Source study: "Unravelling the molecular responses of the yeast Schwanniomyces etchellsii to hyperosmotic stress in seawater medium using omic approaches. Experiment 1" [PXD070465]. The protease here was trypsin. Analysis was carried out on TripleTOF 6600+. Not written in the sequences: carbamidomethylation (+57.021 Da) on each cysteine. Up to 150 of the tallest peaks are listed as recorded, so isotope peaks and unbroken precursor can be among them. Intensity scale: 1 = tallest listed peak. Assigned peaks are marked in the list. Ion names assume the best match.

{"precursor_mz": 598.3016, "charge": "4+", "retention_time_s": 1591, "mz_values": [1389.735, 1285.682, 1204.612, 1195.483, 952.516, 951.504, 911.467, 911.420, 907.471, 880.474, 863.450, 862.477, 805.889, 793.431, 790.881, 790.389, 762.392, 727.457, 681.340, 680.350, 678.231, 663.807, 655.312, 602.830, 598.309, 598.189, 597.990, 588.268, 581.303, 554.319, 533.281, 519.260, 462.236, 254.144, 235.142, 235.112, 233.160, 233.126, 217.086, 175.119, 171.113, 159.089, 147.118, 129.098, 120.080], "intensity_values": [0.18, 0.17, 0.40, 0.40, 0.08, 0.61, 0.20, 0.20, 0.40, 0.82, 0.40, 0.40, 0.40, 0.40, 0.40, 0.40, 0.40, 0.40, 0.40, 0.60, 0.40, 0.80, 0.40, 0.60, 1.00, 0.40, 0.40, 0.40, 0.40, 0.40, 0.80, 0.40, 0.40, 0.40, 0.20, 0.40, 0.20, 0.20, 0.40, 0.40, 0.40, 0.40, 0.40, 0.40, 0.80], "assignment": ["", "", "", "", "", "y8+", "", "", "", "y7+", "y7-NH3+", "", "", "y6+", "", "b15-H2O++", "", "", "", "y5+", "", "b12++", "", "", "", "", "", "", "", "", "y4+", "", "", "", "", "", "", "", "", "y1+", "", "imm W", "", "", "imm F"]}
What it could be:
- QHQQGKETSTNSIASIFAWTR: 0.90
Mods: none
Molecular formula: C103H160N32O34
Precursor error: -0.1 ppm
Matched intensity: 34%
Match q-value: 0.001
Observed mass: 2389.177 Da
Residues whose order the peaks leave open: Q1-S12, A18-T20